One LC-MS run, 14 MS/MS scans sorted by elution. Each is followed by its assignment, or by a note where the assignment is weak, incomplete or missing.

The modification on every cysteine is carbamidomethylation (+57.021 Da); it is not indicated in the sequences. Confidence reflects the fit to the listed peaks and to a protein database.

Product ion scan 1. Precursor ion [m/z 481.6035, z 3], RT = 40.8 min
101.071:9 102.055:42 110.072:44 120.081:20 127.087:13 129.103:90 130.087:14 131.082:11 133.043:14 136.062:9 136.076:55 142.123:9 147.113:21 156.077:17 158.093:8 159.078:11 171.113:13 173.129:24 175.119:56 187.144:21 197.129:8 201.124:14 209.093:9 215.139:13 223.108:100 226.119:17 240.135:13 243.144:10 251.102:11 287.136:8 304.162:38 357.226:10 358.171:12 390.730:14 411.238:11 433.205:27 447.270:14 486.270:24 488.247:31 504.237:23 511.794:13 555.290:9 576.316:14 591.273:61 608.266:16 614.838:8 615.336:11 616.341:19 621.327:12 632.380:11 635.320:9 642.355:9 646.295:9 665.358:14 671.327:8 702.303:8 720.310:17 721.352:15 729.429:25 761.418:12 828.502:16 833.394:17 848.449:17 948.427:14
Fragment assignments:
imm Q 101.07
imm E 102.06
y1-NH3 158.09
y1 175.12
a2 187.14
b2-H2O 197.13
b2 215.14
y2-NH3 287.14
y2 304.16
y4 488.25
y11²⁺ 614.84
y11²⁺ 13C 615.34
y5 616.34
y12²⁺ 665.36
y6 729.43
y7 828.50
Ranking:
#1 ITGNTQVLKPSER, 99%
Theoretical neutral mass: 1441.7889 Da | Precursor mass error: -0.2 ppm | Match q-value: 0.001 | Neutral mass: 1441.789 Da

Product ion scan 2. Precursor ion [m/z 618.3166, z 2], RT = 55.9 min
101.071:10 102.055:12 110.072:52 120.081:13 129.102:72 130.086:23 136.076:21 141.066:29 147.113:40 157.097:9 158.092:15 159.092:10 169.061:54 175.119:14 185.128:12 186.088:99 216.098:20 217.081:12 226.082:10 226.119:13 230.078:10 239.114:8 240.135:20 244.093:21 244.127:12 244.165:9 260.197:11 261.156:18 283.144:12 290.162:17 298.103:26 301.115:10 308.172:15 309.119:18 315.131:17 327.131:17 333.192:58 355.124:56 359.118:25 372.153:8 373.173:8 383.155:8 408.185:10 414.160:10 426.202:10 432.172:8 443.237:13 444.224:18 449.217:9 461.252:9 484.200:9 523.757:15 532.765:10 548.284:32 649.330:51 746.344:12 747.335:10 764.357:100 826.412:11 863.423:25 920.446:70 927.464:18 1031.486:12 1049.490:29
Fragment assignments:
imm H 110.07
y1-H2O 129.10
y1-NH3 130.09
imm Y 136.08
y1 147.11
y2-NH3 244.13
y2 261.16
b3-H2O 290.16
b3 308.17
y4 449.22
y9-H2O²⁺ 523.76
y9²⁺ 532.77
y7 826.41
y8 927.46
Ranking:
#1 GLHTYTLGMNK isolated at M+1, 99%
Theoretical neutral mass: 1233.6176 Da | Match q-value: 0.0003 | Neutral mass: 1234.619 Da (M+1 peak)

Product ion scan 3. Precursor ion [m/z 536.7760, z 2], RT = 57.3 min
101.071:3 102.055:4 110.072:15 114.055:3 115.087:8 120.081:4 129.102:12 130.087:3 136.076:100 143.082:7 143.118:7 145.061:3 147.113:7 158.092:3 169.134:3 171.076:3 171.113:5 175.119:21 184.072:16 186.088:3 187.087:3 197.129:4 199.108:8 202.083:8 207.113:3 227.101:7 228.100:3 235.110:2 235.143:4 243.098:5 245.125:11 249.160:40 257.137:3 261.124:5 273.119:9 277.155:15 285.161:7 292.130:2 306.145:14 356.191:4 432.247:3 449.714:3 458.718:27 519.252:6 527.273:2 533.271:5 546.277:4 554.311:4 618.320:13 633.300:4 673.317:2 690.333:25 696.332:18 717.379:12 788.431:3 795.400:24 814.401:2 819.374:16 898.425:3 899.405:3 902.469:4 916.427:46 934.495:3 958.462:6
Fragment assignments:
imm Q 101.07
imm E 102.06
imm Y 136.08
y1-NH3 158.09
y1 175.12
a2 249.16
b2 277.16
prec-H2O²⁺ 527.27
y4 533.27
y5 696.33
y6 795.40
y7 958.46
Ranking:
#1 LYVYQTER isolated at M+1, 99%
Theoretical neutral mass: 1070.5397 Da | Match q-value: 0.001 | Neutral mass: 1071.537 Da (M+1 peak)

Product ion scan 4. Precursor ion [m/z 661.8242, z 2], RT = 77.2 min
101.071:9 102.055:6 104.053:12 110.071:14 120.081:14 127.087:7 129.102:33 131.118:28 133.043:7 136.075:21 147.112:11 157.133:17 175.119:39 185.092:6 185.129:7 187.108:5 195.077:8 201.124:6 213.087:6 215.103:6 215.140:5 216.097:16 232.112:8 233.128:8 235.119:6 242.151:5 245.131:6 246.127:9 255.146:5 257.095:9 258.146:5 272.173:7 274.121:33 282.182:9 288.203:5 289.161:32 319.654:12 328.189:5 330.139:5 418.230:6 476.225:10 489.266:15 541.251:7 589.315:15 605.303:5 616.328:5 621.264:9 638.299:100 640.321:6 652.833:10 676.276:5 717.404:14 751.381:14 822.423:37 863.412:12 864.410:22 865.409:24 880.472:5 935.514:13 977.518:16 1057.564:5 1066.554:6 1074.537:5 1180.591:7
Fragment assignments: -
Ranking: unidentified
Neutral mass: 1321.634 Da

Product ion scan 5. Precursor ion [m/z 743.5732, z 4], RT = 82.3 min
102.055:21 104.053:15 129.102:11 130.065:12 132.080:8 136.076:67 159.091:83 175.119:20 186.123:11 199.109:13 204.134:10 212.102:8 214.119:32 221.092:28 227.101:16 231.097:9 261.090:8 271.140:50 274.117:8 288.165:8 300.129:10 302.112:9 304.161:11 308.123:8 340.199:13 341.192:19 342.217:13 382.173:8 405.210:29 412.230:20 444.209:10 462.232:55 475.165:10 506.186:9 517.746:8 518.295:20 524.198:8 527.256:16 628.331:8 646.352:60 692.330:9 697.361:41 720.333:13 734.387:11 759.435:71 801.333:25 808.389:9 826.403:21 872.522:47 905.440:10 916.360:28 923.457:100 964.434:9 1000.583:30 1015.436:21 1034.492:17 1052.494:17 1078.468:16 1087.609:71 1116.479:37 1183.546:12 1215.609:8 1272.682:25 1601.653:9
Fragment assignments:
imm E 102.06
imm M 104.05
y1-H2O 129.10
imm Y 136.08
imm W 159.09
y2-H2O 186.12
EP-CO internal 199.11
y2 204.13
PN internal 212.10
y6³⁺ 214.12
b2 221.09
EP internal 227.10
TE internal 231.10
ME internal 261.09
DW-CO internal 274.12
DW internal 302.11
b3 308.12
PNK internal 340.20
y3 341.19
y4 412.23
y9²⁺ 462.23
TEED internal 475.17
b5-H2O 506.19
y10-H2O²⁺ 517.75
b5 524.20
y5 527.26
y7 697.36
b14²⁺ 801.33
y8-H2O 808.39
y8 826.40
y9-H2O 905.44
y9 923.46
b9 964.43
y10-H2O 1034.49
y10 1052.49
y11 1183.55
b14 1601.65
Ranking:
#1 YGSSEPNKTYTEEDWMEPEGLDAHGK isolated at M+1, 99%
Theoretical neutral mass: 2969.2661 Da | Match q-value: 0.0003 | Neutral mass: 2970.264 Da (M+1 peak)

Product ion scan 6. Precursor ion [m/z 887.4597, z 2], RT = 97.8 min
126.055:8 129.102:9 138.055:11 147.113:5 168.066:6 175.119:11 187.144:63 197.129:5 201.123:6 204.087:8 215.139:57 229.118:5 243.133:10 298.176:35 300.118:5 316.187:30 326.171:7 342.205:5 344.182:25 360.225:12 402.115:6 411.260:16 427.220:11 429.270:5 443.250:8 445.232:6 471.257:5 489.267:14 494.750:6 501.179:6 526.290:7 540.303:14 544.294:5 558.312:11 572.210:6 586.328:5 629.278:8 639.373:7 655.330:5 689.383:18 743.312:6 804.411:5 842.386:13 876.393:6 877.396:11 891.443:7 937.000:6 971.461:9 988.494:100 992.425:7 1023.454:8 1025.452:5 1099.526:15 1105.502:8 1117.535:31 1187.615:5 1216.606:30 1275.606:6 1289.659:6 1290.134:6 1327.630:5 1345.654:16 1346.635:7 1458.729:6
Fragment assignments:
y1-H2O 129.10
y1 147.11
a2 187.14
b2-H2O 197.13
b2 215.14
b3-H2O 298.18
b3 316.19
b4-H2O 411.26
b4 429.27
y6 689.38
y12-H2O 1327.63
y12 1345.65
y13 1458.73
Ranking:
#1 TLTLPISDDELE(me)GTQK, 20%
#2 TLTLPISD(me)DELEGTQK, 10%
#3 TLTLPISDD(me)ELEGTQK, 10%
Neutral mass: 1772.905 Da

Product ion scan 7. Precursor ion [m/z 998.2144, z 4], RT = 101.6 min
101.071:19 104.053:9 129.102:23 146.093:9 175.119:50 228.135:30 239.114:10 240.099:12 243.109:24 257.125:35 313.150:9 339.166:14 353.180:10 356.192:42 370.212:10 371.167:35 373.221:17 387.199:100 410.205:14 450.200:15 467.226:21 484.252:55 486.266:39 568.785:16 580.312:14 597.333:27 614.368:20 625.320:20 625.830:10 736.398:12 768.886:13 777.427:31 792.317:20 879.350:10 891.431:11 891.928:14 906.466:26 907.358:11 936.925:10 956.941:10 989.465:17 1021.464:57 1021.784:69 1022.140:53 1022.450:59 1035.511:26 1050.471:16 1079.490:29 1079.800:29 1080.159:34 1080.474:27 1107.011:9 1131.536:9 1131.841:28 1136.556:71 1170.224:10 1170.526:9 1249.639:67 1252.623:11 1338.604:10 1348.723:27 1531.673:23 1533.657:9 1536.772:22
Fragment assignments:
imm Q 101.07
imm M 104.05
y1 175.12
b2 228.14
QGG internal 243.11
SPQ internal 313.15
b3-NH3 339.17
b3 356.19
NQQ internal 371.17
y3 387.20
b4-NH3 467.23
b4 484.25
y4 486.27
b5-NH3 580.31
b5 597.33
y5 614.37
b7-NH3 736.40
Ranking:
#1 INQQLGVSSPQGGMHQQGDQ(deam)MGGMGMVITEEFKVPDR isolated at M+2, 15%
#2 INQQLGVSSPQ(deam)GGMHQQGDQMGGMGMVITEEFKVPDR isolated at M+2, 10%
#3 INQQLGVSSPQGGMHQQGDQMGGMGMVITEEFKVPDR isolated at M+3, 10%
#4 INQQLGVSSPQGGMHQ(deam)QGDQMGGMGMVITEEFKVPDR isolated at M+2, 10%
Neutral mass: 3988.828 Da (M+2 peak)

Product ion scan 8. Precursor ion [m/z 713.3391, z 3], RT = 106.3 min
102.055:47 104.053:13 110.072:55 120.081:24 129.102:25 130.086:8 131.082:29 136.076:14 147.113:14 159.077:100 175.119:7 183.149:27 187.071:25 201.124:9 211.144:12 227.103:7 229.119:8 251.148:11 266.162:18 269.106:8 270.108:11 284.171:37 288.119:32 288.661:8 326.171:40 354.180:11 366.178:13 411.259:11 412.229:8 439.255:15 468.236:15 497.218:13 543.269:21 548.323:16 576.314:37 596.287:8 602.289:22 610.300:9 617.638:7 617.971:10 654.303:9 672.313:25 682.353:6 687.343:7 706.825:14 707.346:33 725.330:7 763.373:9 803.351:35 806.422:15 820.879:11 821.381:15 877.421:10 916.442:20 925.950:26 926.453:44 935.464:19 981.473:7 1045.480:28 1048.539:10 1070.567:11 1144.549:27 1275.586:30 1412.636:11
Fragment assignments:
imm E 102.06
imm M 104.05
imm H 110.07
y1-H2O 129.10
y1-NH3 130.09
y1 147.11
y2-H2O 266.16
b3-H2O 270.11
y2 284.17
b3 288.12
PID internal 326.17
DLH internal 366.18
y3 412.23
PIDL internal 439.26
DLHM internal 497.22
y4 543.27
PIDLH internal 576.31
y15³⁺ 617.64
y15³⁺ 13C 617.97
y5-H2O 654.30
y5 672.31
y11²⁺ 706.83
y12²⁺ 763.37
y6 803.35
y13²⁺ 820.88
y13²⁺ 13C 821.38
y14²⁺ 877.42
y7 916.44
y15²⁺ 925.95
y15²⁺ 13C 926.45
y8 1045.48
y9 1144.55
y10 1275.59
y11 1412.64
Ranking:
#1 SGE(me)PIDLHMVEIMEMQHK, 60%
Neutral mass: 2136.995 Da

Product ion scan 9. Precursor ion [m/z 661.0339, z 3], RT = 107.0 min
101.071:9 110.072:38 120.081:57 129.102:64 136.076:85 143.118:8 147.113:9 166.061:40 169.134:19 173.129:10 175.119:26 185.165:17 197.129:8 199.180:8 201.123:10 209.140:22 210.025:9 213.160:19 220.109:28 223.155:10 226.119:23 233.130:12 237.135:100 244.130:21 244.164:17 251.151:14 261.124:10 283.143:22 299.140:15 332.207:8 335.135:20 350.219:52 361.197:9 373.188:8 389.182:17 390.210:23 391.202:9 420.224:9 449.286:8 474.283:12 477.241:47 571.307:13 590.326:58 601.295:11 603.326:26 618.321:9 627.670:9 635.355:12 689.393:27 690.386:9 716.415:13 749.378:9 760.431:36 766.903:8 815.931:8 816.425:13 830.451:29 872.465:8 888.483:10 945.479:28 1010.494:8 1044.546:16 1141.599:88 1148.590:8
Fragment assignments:
imm H 110.07
imm F 120.08
PV-CO internal 169.13
y1 175.12
LV-CO internal 185.17
PV internal 197.13
a2 209.14
LV internal 213.16
HL-CO internal 223.16
b2 237.14
DK internal 244.13
HL internal 251.15
b3-H2O 332.21
b3 350.22
y2 361.20
b4 449.29
y3 474.28
y9²⁺ 571.31
y4 603.33
y15³⁺ 627.67
y10²⁺ 635.36
y5 716.42
y13²⁺ 815.93
y13²⁺ 13C 816.43
y6 830.45
y14²⁺ 872.47
y7 945.48
y8 1044.55
y9 1141.60
Ranking:
#1 VHLVFDKPVDNIEIWR isolated at M+1, 90%
Theoretical neutral mass: 1979.0629 Da | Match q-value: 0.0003 | Neutral mass: 1980.080 Da (M+1 peak)

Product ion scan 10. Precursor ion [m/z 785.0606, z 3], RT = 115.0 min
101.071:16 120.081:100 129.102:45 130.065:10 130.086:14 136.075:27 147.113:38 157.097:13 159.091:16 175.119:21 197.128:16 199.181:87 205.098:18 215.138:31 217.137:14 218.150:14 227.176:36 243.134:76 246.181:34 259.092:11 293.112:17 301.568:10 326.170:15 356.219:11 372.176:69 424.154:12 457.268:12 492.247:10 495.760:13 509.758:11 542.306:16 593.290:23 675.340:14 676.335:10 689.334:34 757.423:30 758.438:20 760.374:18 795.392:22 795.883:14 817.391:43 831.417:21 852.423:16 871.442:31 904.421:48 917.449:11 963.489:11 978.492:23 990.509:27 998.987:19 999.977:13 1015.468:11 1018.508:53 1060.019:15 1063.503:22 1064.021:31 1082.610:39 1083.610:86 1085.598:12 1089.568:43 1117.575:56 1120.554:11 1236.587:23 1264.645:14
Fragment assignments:
y1-H2O 129.10
y1-NH3 130.09
imm Y 136.08
y1 147.11
a2 199.18
b2 227.18
y2 246.18
b3 356.22
EYM internal 424.15
y4 492.25
y5 593.29
y6-NH3 675.34
y14²⁺ 795.39
b15-H2O²⁺ 871.44
y16²⁺ 917.45
y17²⁺ 998.99
y18²⁺ 1063.50
b10 1264.65
Ranking:
#1 IIEYMISEEREGPLVTMDVK isolated at M+1, 85%
Theoretical neutral mass: 2351.1753 Da | Neutral mass: 2352.160 Da (M+1 peak)

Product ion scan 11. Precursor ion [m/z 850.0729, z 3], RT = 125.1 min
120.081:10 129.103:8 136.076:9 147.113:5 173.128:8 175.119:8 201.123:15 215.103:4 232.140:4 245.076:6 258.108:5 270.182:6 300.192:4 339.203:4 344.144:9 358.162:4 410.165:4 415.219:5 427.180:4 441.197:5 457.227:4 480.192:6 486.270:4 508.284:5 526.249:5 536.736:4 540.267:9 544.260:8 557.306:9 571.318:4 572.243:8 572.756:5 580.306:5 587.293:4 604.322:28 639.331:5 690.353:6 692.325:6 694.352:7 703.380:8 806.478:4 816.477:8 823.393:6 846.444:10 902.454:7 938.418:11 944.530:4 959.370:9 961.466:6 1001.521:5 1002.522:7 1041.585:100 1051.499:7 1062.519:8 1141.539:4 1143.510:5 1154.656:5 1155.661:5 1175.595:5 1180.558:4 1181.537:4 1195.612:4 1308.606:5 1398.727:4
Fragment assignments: -
Ranking: unassigned
Neutral mass: 2547.197 Da

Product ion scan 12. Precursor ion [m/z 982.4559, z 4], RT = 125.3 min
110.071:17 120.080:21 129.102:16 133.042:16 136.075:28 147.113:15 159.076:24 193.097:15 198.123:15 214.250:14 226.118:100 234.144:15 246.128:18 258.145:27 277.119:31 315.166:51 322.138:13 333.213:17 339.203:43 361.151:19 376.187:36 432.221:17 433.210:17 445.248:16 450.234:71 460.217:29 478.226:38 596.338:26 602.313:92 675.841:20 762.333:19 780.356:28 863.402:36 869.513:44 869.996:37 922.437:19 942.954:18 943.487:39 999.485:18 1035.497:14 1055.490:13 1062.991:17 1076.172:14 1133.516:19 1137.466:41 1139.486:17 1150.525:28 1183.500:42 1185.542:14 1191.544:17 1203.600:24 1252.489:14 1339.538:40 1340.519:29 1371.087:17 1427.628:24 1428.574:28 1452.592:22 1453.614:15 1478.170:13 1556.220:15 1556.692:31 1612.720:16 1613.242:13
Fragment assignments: -
Ranking: no reliable match
Neutral mass: 3925.794 Da

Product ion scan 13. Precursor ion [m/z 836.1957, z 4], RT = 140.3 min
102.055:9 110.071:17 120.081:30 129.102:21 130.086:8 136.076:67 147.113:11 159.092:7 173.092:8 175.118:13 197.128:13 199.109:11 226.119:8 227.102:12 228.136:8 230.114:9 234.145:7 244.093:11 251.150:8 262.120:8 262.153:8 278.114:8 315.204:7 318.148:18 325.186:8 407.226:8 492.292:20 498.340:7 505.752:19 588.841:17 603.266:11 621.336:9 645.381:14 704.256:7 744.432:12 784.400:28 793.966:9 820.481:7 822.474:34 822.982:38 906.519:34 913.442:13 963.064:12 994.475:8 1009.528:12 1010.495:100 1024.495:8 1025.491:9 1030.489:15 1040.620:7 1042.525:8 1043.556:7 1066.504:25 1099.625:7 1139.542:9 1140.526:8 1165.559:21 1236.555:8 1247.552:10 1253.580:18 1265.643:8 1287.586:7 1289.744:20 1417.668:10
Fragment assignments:
imm E 102.06
imm H 110.07
imm F 120.08
imm Y 136.08
b2 173.09
y1 175.12
PT internal 199.11
GPA internal 226.12
EP internal 227.10
VQ internal 228.14
b3 230.11
NE internal 244.09
IH internal 251.15
YN internal 278.11
b4-H2O 325.19
b8²⁺ 407.23
y4 492.29
y8²⁺ 505.75
b11²⁺ 588.84
y5 621.34
b12²⁺ 645.38
b14²⁺ 744.43
y6 784.40
b15²⁺ 793.97
b16²⁺ 822.47
b16²⁺ 13C 822.98
b18²⁺ 906.52
y7 913.44
b19²⁺ 963.06
y8 1010.50
y9 1139.54
y10-NH3 1236.56
y10 1253.58
b12 1289.74
Ranking:
#1 TAGLKDVQLIHIPTVGPALYNEPEYEGIFR isolated at M+1, 99%
Theoretical neutral mass: 3339.7503 Da | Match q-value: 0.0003 | Neutral mass: 3340.754 Da (M+1 peak)

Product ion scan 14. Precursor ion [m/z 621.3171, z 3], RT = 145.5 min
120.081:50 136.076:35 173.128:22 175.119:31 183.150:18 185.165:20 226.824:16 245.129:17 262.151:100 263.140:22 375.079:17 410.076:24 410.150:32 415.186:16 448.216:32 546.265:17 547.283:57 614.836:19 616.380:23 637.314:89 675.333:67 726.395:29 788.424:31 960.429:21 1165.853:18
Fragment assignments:
imm Y 136.08
y1 175.12
y2 262.15
YV internal 263.14
b4 415.19
y4 448.22
y5 547.28
y7 788.42
b9 960.43
Ranking:
#1 LADDPYVADLLQVADSR isolated at M+1, 99%
Theoretical neutral mass: 1859.9265 Da | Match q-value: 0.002 | Neutral mass: 1860.929 Da (M+1 peak)

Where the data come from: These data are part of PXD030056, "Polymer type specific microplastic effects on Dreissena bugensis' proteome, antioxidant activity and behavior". Biological source: Dreissena rostriformis bugensis. Sample details: material: digestive gland. Digestion of the proteins employed trypsin. Source instrument: Q Exactive HF-X.